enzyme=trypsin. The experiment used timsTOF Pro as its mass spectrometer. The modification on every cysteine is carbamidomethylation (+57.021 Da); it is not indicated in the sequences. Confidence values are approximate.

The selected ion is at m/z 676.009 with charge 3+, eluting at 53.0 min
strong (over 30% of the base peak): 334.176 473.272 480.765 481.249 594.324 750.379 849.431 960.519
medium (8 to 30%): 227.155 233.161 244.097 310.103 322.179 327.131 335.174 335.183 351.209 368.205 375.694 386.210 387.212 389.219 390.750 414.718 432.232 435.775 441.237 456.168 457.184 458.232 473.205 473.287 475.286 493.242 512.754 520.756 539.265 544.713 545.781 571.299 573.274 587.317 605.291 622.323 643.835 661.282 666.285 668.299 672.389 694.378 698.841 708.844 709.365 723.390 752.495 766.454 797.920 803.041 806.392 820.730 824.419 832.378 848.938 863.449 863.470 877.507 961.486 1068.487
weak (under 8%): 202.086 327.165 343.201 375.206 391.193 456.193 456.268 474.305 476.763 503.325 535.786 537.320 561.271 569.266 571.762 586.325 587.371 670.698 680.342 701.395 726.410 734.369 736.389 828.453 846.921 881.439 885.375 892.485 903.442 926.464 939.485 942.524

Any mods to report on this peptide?
No, there is none to report.

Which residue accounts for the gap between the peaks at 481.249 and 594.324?
The gap is 113.075, which matches leucine or isoleucine (L/I), residue mass 113.084.

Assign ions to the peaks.
y4: 473.272
y5 +N: 587.317
y6 +Y: 750.379
y6 2+: 375.694
y7 +I: 863.470
y7 2+: 432.232
y8 +P: 960.519
y8 2+: 480.765
y14 2+: 846.921
b3 +GYI: 334.176
b4 +F: 481.249
b5 +I: 594.324
y9-H2O 2+: 535.786
y11-H2O 2+: 643.835
internal-PTQ: 327.165
internal-IQT: 343.201
internal-FIQ: 389.219

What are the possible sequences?
GYIFIQTDQPIYNPTQK (0.99)

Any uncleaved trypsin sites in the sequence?
No.

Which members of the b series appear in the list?
b3, b4 and b5.

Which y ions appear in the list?
y4, y5, y6, y7, y8 and y14.